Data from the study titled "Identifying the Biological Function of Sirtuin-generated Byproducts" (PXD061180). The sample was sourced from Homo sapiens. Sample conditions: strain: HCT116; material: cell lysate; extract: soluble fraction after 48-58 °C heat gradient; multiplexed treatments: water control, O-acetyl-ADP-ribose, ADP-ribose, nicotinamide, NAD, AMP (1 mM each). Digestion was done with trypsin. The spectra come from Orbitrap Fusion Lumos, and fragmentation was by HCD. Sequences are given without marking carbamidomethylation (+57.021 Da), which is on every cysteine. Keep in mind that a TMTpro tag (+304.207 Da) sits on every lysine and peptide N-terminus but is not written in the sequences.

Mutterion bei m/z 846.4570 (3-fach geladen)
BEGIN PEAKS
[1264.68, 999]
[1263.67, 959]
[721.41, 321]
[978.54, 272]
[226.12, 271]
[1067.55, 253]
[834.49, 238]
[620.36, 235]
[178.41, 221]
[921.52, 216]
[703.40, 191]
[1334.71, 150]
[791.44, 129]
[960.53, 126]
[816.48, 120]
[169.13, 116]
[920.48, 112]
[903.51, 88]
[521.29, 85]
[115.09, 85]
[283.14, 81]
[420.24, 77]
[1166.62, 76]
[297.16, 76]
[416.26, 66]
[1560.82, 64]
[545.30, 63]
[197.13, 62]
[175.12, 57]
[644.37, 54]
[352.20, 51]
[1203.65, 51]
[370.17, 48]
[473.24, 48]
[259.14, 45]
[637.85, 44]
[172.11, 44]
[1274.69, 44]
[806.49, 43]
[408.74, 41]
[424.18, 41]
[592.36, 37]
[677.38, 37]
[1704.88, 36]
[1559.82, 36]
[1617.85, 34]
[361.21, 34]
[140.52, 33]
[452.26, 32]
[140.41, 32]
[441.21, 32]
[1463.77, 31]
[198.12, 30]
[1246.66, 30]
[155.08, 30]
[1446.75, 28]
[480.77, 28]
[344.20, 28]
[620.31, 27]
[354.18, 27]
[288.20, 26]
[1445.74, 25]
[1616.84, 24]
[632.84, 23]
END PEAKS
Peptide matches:
#1 DTVTISGPQAPVFEFVEQLR [0.99]
Modified residues: only the fixed ones | Mass error: -0.2 ppm | Backbone bonds with an ion: 18 of 19 | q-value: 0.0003 | Protein match: Fatty acid synthase (FASN, P49327) | Neutral mass: 2536.349 Da
Peak annotations: 155.08 int GP; 169.13 int PV-CO; 175.12 y(1); 197.13 int PV; 198.12 int PQ-CO; 226.12 int PQ; 283.14 int GPQ; 288.20 y(2); 297.16 int PQA; 344.20 int PVF; 354.18 int GPQA; 370.17 int SGPQ; 416.26 y(3); 420.24 b(1); 424.18 int FEF; 473.24 int PVFE; 521.29 b(2); 545.30 y(4); 592.36 a(3); 620.31 int PVFEF; 620.36 b(3); 644.37 y(5); 703.40 b(4)-H2O; 721.41 b(4); 791.44 y(6); 806.49 a(5); 816.48 b(5)-H2O; 834.49 b(5); 903.51 b(6)-H2O; 920.48 y(7); 921.52 b(6); 960.53 b(7)-H2O; 978.54 b(7); 1067.55 y(8); 1166.62 y(9); 1203.65 b(9); 1263.67 y(10); 1264.68 y(10)+i; 1274.69 b(10); 1334.71 y(11); 1445.74 y(12)-NH3; 1446.75 y(12)-NH3+i; 1559.82 y(13); 1560.82 y(13)+i; 1616.84 y(14); 1617.85 y(14)+i